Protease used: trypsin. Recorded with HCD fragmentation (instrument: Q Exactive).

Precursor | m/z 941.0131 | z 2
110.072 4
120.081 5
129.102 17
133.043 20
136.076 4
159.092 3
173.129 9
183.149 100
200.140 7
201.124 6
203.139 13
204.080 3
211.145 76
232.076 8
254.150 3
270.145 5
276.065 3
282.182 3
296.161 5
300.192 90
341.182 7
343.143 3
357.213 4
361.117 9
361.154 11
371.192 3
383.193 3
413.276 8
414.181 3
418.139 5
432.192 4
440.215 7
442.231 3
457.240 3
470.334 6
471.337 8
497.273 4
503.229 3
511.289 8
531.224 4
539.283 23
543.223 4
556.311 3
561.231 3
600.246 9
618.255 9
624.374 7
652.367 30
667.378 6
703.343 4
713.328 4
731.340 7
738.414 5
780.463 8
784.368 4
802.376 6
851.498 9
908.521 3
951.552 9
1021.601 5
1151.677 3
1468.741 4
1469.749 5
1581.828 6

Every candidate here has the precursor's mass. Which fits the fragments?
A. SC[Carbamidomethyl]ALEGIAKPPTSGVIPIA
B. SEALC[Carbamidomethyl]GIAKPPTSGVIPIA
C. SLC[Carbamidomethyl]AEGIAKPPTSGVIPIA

C.

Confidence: 0.99
Assignments: 300.192 = y3, 539.283 = int. PPTSGV, 133.043 = imm C(cam), 203.139 = y2, 361.154 = b3, 951.552 = y10, 600.246 = b6-H2O, 361.117 = int. C[Carbamidomethyl]AE, 173.129 = a2, 618.255 = b6, 413.276 = y4, 731.340 = b7, 440.215 = int. PPTSG, 1581.828 = b16, 201.124 = b2, 802.376 = b8, 418.139 = int. C[Carbamidomethyl]AEG, 1469.749 = b15 isotope, 296.161 = int. PPT, 703.343 = a7, 784.368 = b8-H2O, 357.213 = int. SGVI, 432.192 = b4, 1468.741 = b15, 713.328 = b7-H2O, 543.223 = b5-H2O, 561.231 = b5, 383.193 = int. PPTS, 442.231 = int. PTSGV, 282.182 = y3-H2O, 371.192 = int. AEGI, 343.143 = b3-H2O, 414.181 = b4-H2O